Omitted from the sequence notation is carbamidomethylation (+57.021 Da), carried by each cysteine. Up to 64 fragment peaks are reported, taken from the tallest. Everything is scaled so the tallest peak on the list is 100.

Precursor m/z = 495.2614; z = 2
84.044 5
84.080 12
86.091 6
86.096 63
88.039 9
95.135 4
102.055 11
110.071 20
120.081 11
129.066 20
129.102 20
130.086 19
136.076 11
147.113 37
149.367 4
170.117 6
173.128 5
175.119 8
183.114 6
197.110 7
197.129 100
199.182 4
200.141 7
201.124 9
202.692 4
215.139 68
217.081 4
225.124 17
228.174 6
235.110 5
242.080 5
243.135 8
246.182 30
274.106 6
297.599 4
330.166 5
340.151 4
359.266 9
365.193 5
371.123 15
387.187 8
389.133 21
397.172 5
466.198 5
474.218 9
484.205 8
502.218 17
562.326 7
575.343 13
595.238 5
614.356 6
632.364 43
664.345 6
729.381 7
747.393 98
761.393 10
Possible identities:
- EIDGSEIVK, probability 99%
Modifications: none
Intensity explained: 66%
Bond coverage: 7 of 8
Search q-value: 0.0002
Protein match: Dedicator of cytokinesis protein 4 (DOCK4, Q8N1I0)
Observed mass: 988.508 Da
Order not shown by the fragments: E1-I2
Peak annotations:
747.393,y7
215.139,a2
86.096,immonium L/I
632.364,y6
147.113,y1
246.182,y2
389.133,int DGSE
129.102,y1-H2O
130.086,y1-NH3
225.124,b2-H2O
502.218,b5
575.343,y5
84.080,immonium K-NH3
102.055,a1
474.218,a5
88.039,immonium D
359.266,y3
484.205,b5-H2O
243.135,b2
387.187,int GSEI
729.381,y7-H2O
614.356,y6-H2O
274.106,int GSE
228.174,y2-H2O
365.193,y7-H2O^2+
84.044,immonium E-H2O
397.172,b4-H2O
330.166,a3
340.151,b3-H2O
217.081,int SE

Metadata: Species: Homo sapiens. Sample details: strain: HEK293T; material: cells; treatment: insulin; dose: 100 nM; time: 30 min; extract: anti-FLAG immunoprecipitation. Proteins were cut into peptides with trypsin. Data acquired on Orbitrap Fusion Lumos. Multiply charged fragments may be listed at their singly charged m/z, since the data were charge-deconvoluted.